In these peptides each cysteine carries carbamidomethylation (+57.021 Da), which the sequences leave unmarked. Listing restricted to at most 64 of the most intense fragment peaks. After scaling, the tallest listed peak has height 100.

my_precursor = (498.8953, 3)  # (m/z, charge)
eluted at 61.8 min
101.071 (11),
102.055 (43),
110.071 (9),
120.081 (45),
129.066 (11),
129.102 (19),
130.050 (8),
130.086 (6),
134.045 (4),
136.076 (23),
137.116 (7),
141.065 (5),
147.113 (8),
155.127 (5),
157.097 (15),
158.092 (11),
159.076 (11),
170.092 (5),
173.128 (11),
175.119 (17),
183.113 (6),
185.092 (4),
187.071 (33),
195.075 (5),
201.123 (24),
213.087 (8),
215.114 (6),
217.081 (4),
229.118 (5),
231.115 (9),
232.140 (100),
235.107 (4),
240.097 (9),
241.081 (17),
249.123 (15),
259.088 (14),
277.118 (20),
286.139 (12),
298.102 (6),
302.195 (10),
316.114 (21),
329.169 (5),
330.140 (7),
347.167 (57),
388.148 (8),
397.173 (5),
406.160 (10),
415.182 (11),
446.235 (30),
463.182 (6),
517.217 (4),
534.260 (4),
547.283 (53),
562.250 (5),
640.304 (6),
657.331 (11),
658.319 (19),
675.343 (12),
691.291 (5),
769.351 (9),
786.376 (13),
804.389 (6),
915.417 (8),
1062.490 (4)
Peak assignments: 175.119 [y1]; 232.140 [y2]; 347.167 [y3]; 446.235 [y4]; 547.283 [y5]; 675.343 [y6]; 804.389 [y7]; 157.097 [b2]; 286.139 [b3]; 415.182 [b4]; 562.250 [b5]; 691.291 [b6]; 158.092 [y1-17]; 215.114 [y2-17]; 330.140 [y3-17]; 657.331 [y6-18]; 658.319 [y6-17]; 329.169 [y6-18^2+]; 786.376 [y7-18]; 915.417 [y8-18]; 1062.490 [y9-18]; 397.173 [b4-18]; 129.102 [a2]; 159.076 [int GE-28]; 173.128 [int TV-28]; 183.113 [int TV-18]; 187.071 [int GE]; 201.123 [int TV]; 249.123 [int EF-28]; 277.118 [int EF]; 298.102 [int GEE-18]; 316.114 [int GEE]; 388.148 [int EEF-18]; 406.160 [int EEF]; 463.182 [int GEEF]; 101.071 [imm Q]; 102.055 [imm E]; 120.081 [imm F]
Putative IDs: {"VGEEFEEQTVDGR": "99%"}
Modifications: none; Monoisotopic mass: 1493.6634 Da; Intensity explained: 77%; Bond coverage: 11 of 12; Protein match: Cellular retinoic acid-binding protein 2 (CRABP2, P29373); Residues: 68-80; Species: Homo sapiens; Neutral mass: 1493.664 Da

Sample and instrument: The sample derives from Homo sapiens. Recorded for this sample: material: breast tumour tissue (FFPE) spiked with super-SILAC mix. enzyme=trypsin. Peptides were fragmented with HCD.